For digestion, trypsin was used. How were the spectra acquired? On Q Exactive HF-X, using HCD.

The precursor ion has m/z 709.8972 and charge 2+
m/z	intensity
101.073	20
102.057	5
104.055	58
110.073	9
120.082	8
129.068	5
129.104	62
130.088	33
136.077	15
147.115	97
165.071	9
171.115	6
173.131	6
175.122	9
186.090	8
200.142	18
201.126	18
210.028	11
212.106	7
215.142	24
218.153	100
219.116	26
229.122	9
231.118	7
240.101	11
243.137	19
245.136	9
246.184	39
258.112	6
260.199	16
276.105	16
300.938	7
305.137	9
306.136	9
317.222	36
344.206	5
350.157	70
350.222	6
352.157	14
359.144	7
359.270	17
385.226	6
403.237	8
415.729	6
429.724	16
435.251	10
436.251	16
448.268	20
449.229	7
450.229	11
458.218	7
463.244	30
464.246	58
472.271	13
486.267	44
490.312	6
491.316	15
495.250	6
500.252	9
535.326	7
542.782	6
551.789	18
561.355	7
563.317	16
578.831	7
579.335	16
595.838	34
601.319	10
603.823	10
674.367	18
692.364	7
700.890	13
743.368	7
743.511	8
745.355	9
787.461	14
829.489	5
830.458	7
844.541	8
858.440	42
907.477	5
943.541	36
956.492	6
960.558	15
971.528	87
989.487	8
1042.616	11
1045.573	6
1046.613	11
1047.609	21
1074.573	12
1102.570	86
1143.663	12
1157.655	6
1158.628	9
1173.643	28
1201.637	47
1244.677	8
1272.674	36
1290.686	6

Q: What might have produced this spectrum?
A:
1. IDRDTSGLLMVAK (very high)

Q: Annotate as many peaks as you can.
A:
m/z 147.115: y1
m/z 218.153: y2
m/z 317.222: y3
m/z 448.268: y4
m/z 561.355: y5
m/z 595.838: y11 2+
m/z 229.122: b2
m/z 385.226: b3
m/z 500.252: b4
m/z 745.355: b7
m/z 858.440: b8
m/z 429.724: b8 2+
m/z 971.528: b9
m/z 486.267: b9 2+
m/z 1102.570: b10
m/z 551.789: b10 2+
m/z 1201.637: b11
m/z 601.319: b11 2+
m/z 1272.674: b12
m/z 129.104: y1-H2O
m/z 130.088: y1-NH3
m/z 200.142: y2-H2O
m/z 1173.643: y11-NH3
m/z 542.782: b10-H2O 2+
m/z 201.126: a2
m/z 1074.573: a10
m/z 1244.677: a12
m/z 700.890: precursor-H2O 2+
m/z 171.115: int(GL)
m/z 231.118: int(MV)
m/z 245.136: int(LM)
m/z 344.206: int(LMV)
m/z 104.055: imm(M)
Probably mixed in: M[Oxidation]QTVGVIGTGNIGR, 2+, precursor 709.89. Ions: y1 175.122, b2 276.105, y7 674.367, y10 943.541, y11 1042.616, y12 1143.663